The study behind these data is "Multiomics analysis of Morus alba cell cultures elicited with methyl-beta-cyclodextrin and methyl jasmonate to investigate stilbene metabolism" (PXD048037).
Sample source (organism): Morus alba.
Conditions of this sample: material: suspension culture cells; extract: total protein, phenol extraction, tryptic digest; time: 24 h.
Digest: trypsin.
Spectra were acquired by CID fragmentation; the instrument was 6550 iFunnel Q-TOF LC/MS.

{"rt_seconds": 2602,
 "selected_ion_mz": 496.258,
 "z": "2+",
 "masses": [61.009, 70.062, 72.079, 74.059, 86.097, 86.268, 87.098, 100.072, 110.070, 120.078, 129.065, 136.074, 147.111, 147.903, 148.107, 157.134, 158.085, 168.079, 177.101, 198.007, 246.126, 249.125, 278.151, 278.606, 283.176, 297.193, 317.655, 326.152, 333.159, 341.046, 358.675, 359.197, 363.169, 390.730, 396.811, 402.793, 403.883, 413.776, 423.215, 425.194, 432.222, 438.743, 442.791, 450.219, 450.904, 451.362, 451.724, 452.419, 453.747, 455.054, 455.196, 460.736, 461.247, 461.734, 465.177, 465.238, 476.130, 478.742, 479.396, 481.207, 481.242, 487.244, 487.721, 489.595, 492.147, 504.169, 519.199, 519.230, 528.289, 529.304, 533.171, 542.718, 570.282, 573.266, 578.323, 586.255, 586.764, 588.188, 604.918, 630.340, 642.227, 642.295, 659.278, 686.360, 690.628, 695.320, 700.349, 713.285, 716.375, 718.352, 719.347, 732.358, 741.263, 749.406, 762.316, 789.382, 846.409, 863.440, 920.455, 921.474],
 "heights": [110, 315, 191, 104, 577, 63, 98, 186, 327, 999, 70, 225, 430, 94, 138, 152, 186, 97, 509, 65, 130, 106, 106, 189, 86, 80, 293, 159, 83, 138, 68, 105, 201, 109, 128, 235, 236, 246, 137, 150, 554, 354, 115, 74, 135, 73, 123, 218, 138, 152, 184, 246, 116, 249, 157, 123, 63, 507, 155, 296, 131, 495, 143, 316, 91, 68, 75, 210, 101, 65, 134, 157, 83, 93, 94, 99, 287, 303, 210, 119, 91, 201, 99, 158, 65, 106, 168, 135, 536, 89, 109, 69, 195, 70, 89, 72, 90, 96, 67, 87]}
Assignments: y(1) (147.111), y(2) (278.151), y(4) (528.289), y(6) (716.375), y(7) (863.440), y(7)++ (432.222), y(8) (920.455), y(8)++ (460.736), b(2) (129.065), b(4) (363.169), y(7)-NH3 (846.409), y(7)-H2O++ (423.215), y(8)-H2O++ (451.724), parent-H2O++ (487.244), Imm-T (74.059), Imm-L/I (86.097), Imm-H (110.070), Imm-F (120.078)
Putative peptide: AGFSTHLMK 0.99
Chemical formula: C44H70N12O12S | Theoretical neutral mass: 990.4957 Da | Explained intensity: 30% | Backbone bonds with an ion: 7 of 8 | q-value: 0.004